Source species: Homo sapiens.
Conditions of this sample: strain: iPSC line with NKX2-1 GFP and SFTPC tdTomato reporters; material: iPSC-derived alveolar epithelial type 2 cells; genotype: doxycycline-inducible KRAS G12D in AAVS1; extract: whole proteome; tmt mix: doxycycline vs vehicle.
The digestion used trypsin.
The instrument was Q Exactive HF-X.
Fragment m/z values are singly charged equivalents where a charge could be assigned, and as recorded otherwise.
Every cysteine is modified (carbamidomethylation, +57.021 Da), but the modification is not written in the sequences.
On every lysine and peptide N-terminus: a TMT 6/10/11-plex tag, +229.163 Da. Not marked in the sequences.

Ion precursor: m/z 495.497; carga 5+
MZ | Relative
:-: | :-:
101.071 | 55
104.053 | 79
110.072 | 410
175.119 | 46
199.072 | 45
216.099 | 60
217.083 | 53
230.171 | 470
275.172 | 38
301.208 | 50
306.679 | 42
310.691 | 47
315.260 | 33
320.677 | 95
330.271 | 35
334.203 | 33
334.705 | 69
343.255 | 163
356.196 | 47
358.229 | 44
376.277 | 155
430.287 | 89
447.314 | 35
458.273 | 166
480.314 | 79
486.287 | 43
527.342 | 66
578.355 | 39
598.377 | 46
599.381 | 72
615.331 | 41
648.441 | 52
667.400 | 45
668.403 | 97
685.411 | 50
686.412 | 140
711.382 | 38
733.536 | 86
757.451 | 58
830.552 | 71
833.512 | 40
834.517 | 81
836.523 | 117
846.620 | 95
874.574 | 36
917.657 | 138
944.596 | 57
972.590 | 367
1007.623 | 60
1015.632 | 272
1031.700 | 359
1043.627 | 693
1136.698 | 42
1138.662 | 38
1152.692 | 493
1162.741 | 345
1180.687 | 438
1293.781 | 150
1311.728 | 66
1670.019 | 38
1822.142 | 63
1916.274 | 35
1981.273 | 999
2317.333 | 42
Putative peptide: QQEKAHMMNAIKK, probability 99%
PTMs: only the fixed ones
Calculated monoisotopic mass: 2472.4480 Da
Explained intensity: 57%
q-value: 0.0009
Order not fixed by the main ion series: none
Fragment matches:
- y1, 376.277
- y2, 733.536
- y3, 846.620
- y4, 917.657
- y5, 1031.700
- y6, 1162.741
- y7, 1293.781
- b1, 358.229
- b2, 486.287
- b3, 615.331
- b4, 972.590
- b5, 1043.627
- b6, 1180.687
- b7, 1311.728
- a4, 944.596
- a5, 1015.632
- a6, 1152.692
- imm(Q), 101.071
- imm(M), 104.053
- imm(H), 110.072
- whole tag, 230.171